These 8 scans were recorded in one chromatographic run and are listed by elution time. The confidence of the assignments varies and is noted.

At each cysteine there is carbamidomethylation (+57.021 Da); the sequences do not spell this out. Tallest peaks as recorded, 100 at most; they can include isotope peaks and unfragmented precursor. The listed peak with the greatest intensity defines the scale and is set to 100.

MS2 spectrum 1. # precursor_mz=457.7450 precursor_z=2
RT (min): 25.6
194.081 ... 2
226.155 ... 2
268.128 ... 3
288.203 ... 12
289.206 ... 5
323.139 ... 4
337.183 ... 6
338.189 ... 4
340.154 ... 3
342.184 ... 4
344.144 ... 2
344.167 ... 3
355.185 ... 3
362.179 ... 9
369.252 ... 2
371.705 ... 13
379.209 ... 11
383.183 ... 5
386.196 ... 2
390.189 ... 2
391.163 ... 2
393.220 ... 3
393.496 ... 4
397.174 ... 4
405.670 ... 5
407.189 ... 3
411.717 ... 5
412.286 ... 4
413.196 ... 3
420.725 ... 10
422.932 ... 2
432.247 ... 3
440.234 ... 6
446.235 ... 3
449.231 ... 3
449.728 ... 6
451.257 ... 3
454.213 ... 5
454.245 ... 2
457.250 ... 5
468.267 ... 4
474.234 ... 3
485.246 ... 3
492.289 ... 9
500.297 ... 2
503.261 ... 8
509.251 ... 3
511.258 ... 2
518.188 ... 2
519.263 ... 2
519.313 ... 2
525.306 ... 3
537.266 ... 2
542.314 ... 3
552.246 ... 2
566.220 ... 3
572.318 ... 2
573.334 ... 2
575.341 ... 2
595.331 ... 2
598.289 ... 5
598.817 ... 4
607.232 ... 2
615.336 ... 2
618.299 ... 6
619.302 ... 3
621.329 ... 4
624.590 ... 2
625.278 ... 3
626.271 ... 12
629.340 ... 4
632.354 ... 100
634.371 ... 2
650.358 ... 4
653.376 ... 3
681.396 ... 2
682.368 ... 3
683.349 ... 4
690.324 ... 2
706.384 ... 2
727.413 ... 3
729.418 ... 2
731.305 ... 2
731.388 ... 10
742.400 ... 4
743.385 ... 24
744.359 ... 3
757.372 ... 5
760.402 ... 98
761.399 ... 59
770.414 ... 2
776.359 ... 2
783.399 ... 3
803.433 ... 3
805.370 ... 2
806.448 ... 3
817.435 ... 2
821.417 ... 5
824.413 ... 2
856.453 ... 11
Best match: GPQGT(-h2o)LFGR
Estimated confidence: 0.90
PTMs: dehydration on T5
Annotation: y6 632.35 | y7 760.40 | y7+i 761.40 | y7-17 743.39 | y7-18(2+) 371.71 | y3 379.21 | y8-17(2+) 420.73 | y4 492.29 | y3-17 362.18 | b7 683.35 | y7-18 742.40 | b4-17 323.14 | parent-17(2+) 449.23 | y5 575.34 | y6-17 615.34 | b6-17 519.26

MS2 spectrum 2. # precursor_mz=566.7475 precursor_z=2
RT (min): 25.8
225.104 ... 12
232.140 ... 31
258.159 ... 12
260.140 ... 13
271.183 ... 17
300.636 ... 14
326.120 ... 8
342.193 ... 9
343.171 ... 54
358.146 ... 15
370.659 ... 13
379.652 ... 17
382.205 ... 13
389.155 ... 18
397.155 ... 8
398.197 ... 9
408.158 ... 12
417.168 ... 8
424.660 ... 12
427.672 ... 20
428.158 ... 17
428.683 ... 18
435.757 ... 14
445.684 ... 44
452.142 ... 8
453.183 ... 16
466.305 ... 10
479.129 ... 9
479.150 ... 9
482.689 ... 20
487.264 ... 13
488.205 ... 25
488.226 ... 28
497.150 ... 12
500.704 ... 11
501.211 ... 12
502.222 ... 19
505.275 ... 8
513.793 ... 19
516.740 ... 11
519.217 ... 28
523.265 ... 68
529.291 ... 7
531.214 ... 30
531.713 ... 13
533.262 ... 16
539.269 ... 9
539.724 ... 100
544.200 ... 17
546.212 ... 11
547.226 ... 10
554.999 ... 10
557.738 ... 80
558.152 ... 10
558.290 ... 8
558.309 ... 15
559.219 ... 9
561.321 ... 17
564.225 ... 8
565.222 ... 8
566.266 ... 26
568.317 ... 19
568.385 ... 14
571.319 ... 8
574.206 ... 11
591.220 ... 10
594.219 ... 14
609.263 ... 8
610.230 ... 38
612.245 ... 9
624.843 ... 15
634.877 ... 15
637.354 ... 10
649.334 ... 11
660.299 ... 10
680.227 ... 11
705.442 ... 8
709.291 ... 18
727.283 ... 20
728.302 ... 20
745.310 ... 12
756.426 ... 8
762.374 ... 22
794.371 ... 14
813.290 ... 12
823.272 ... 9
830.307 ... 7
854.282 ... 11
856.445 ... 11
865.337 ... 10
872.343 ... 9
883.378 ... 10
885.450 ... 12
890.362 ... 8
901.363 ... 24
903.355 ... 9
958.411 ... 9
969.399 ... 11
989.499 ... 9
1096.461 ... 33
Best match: ELDDLYQGR and an aluminium ion in place of three protons (+23.958 Da), position not fixed by the fragments
Estimated confidence: 0.90
Protein: Alanine dehydrogenase (CCNA_03689, A0A0H3CC84); Residues: 206-214
Annotation: parent-18(2+) 557.74 | y4 523.27 | y3-17 343.17 | y7(2+) 445.68 | b5 610.23 | y2 232.14 | b7 901.36 | y8(2+) 502.22 | b4 497.15 | b4-18 479.13 | y7-18 872.34 | y7 890.36

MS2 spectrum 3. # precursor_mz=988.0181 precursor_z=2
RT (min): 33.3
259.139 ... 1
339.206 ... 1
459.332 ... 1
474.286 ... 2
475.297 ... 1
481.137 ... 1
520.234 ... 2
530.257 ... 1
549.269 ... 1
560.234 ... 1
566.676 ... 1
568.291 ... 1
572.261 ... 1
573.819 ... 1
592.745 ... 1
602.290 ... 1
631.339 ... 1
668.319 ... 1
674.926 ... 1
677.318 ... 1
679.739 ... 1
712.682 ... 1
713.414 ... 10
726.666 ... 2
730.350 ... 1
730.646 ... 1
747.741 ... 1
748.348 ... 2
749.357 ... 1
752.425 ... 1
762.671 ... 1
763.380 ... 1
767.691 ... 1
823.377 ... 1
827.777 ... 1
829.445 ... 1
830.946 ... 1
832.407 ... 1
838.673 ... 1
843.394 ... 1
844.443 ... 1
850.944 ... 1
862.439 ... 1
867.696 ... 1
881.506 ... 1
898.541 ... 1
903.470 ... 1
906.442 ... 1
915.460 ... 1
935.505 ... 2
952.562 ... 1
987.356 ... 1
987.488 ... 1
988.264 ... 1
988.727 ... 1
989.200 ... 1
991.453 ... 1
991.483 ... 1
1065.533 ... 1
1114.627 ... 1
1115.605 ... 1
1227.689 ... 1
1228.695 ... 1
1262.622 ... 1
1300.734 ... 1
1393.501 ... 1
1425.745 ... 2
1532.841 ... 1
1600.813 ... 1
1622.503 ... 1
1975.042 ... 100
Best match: AVFTEQ(deam)ALESGKPAAVVEK
Estimated confidence: 0.75
Annotation: parent 1975.04 | y7 713.41 | y4 474.29 | b7 748.35 | y9-17 881.51 | y16(2+) 829.45 | b12 1262.62 | y9 898.54 | b7+i 749.36 | y11 1114.63 | b5-18 530.26 | b16 1600.81 | b6 677.32 | b7-18 730.35 | b18-17(2+) 906.44 | y12 1227.69

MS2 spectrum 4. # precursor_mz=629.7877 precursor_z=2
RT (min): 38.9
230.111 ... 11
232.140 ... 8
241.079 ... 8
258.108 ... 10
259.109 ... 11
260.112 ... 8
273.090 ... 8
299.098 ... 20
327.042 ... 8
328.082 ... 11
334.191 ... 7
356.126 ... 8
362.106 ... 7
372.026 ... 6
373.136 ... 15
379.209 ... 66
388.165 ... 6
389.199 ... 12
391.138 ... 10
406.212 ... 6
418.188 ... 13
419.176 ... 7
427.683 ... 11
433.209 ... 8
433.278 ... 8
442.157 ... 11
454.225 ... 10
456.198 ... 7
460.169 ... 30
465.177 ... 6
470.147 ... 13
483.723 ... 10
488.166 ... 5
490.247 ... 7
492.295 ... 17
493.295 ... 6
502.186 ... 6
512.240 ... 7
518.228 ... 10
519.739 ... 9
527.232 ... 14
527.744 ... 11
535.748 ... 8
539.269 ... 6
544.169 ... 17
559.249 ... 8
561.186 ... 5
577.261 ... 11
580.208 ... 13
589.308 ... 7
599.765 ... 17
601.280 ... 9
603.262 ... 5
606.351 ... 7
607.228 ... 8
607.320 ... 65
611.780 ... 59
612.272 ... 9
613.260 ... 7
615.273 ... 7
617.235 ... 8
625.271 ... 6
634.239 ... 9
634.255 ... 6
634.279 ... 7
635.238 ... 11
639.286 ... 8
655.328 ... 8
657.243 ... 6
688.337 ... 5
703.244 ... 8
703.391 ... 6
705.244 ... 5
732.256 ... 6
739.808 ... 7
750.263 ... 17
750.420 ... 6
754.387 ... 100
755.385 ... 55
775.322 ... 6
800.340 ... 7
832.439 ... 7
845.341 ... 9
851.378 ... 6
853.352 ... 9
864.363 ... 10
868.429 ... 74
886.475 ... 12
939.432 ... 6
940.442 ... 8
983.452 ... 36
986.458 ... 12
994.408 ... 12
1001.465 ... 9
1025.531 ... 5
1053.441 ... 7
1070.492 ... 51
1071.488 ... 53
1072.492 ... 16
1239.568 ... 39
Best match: STSDNFDLFGR
Estimated confidence: 0.99
PTMs: none; Protein: TonB-dependent outer membrane receptor ChvT (chvT, A0A0H3CCA6); Residues: 1073-1083; Cleavage: one end was not made by the enzyme
Annotation: y6 754.39 | y7 868.43 | y3 379.21 | y5 607.32 | y6+i 755.39 | y9+i 1071.49 | y9 1070.49 | y8 983.45 | y4 492.30 | b7-17 750.26 | y9+2i 1072.49 | b4-18 373.14 | y9-17(2+) 527.23 | y10-18(2+) 577.26 | b6-17 635.24 | y8-17(2+) 483.72 | b3-18 258.11 | b6-18 634.24 | y9(2+) 535.75 | y2 232.14 | internal DLFG 433.21 | y5-18 589.31 | y4+i 493.30 | b5-17 488.17

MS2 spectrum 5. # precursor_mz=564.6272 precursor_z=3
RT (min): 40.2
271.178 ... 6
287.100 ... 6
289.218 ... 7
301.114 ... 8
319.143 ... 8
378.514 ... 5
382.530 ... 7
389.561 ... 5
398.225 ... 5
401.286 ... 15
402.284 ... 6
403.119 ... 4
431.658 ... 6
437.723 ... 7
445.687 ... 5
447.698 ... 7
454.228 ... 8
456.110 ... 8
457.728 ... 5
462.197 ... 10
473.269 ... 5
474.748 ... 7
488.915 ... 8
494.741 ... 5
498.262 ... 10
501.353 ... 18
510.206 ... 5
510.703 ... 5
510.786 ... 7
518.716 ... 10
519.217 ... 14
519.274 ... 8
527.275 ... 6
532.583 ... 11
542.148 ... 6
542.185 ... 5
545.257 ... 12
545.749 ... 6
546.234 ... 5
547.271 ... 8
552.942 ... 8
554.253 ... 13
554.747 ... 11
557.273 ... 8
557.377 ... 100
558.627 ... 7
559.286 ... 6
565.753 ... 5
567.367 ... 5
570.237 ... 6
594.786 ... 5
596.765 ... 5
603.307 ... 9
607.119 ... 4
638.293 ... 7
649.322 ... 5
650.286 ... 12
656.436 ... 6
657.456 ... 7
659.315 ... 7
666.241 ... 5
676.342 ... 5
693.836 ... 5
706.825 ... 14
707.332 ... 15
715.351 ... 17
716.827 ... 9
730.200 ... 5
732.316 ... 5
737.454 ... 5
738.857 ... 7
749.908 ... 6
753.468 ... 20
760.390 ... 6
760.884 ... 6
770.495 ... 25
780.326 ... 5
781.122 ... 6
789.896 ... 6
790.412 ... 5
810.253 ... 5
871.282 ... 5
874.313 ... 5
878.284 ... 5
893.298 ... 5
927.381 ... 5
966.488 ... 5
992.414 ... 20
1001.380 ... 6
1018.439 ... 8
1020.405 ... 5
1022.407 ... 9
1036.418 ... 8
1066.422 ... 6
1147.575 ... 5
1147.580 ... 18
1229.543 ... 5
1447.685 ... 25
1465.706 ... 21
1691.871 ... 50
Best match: LLDQGQAGDNVGVLLR with an aluminium ion in place of three protons (+23.958 Da) (unlocalised)
Estimated confidence: 0.90
Protein: Elongation factor Tu (tufA, Q99QM0); Residues: 267-282
Annotation: y5 557.38 | parent 1691.87 | y14-18 1447.69 | y7 770.50 | y14 1465.71 | y7-17 753.47 | y11-18 1147.58 | y3 401.29 | y12-17(2+) 603.31 | b10 1036.42 | internal DQG 301.11 | y10(2+) 519.27 | parent-18(3+) 558.63 | y9-18(2+) 474.75 | y15(2+) 789.90 | y2-17 271.18 | y6 656.44 | b5 527.28 | y9 966.49

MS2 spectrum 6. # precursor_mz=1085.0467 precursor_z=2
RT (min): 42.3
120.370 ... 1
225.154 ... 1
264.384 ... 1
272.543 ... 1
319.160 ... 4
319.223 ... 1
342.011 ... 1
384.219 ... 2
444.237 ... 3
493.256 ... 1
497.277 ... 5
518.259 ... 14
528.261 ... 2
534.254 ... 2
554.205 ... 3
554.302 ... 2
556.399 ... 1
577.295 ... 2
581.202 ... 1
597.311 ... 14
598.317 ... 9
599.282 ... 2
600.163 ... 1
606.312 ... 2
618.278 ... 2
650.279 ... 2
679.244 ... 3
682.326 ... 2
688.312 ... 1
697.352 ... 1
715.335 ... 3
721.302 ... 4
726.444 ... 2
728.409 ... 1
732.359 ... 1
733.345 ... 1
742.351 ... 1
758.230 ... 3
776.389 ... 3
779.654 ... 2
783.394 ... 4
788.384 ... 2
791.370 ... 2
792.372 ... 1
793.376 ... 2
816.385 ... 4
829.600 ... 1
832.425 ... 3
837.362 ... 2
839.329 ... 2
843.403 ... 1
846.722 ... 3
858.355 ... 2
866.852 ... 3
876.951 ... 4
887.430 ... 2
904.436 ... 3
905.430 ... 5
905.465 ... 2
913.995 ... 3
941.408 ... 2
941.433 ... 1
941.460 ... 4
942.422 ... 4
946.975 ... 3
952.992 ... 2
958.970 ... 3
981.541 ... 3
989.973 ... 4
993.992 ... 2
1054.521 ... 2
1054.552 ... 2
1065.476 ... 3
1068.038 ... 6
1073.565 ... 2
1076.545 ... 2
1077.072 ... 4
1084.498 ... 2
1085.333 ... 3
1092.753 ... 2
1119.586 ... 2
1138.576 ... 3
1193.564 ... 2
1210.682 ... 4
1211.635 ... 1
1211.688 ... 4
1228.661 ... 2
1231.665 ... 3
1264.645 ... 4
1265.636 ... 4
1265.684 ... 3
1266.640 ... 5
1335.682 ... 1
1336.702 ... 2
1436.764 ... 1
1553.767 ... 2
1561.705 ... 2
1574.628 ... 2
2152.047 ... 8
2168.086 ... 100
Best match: LAAYN(deam)AQTAPLLPYYEGQGK
Estimated confidence: 0.80
Other candidates: LAAYNAQ(deam)TAPLLPYYEGQGK, 0.05
The doubt is over which residue is modified.
Protein: Adenylate kinase (adk, B8H4F5); Residues: 145-164
Annotation, assuming the first: y5 518.26 | b9 905.43 | y11 1264.65 | b8-18 816.39 | b7-18 715.34 | parent-17(2+) 1076.55 | b5 534.25 | b9-18 887.43 | b12 1228.66 | y9 1054.52 | y12 1335.68 | b7 733.35 | b12-17 1211.64 | y13 1436.76 | y8 941.43

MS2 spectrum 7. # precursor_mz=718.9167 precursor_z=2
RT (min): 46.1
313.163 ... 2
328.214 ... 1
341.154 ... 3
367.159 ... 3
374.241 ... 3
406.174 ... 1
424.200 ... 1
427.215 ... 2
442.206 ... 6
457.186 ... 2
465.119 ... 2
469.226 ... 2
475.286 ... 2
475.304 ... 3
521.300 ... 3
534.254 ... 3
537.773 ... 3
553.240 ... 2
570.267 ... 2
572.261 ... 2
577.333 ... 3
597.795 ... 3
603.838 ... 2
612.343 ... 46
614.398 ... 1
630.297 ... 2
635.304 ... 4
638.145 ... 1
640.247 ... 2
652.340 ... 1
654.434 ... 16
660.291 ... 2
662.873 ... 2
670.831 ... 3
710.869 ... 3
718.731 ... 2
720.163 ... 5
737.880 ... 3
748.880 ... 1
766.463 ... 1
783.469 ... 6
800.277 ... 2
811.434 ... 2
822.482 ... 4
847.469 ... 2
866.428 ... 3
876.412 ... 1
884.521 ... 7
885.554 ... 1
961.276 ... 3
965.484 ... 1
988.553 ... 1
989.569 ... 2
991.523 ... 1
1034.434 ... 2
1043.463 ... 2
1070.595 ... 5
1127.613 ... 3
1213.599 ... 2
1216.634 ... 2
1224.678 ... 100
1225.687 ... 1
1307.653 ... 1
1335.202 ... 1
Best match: LVPGWTQ(deam)PIIVGR
Estimated confidence: 0.99
PTMs: deamidation on Q7; Protein: Isocitrate dehydrogenase [NADP] (CCNA_02607, A0A0H3C9I5); Residues: 120-132
Annotation: y11 1224.68 | y6 654.43 | y8 884.52 | y7 783.47 | internal PGWT 442.21 | y9 1070.60 | y10 1127.61 | y11-18(2+) 603.84 | y11+i 1225.69

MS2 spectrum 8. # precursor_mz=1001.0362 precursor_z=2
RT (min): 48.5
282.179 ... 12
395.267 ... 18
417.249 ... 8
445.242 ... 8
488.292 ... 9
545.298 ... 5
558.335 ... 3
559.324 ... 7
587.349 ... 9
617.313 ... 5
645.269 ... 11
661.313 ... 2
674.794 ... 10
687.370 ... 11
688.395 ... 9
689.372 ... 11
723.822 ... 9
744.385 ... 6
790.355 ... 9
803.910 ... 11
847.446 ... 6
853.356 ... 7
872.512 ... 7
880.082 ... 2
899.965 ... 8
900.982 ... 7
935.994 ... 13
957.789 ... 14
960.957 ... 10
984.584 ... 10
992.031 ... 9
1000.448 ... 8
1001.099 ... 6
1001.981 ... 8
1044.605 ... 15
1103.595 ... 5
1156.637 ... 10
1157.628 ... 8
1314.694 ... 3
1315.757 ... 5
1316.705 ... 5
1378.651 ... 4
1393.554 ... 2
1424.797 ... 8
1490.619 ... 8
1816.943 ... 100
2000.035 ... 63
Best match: IAPIYEGTN(deam)GIQAIDLVGR
Estimated confidence: 0.90
PTMs: deamidation on N9; Protein: 3-methylmercaptopropionyl-CoA dehydrogenase (CCNA_03504, A0A0H3CCF5); Residues: 446-464
Annotation: y17 1816.94 | b4 395.27 | y18-17(2+) 935.99 | b3 282.18 | y15(2+) 803.91 | b6 687.37 | y11 1156.64 | y9 984.58 | parent-18(2+) 992.03 | internal APIY 445.24 | y17-18(2+) 899.97 | y5 559.32 | b7 744.39 | b5 558.34 | y13 1314.69

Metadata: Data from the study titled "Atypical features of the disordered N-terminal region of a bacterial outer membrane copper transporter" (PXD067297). The biological source of the sample is Caulobacter vibrioides NA1000. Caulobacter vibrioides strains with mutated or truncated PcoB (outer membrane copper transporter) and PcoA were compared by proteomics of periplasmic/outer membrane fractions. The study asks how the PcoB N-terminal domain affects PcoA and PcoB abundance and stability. The sample: strain: NA1000; medium: PYE. Digestion enzyme: trypsin. Run on timsTOF Pro.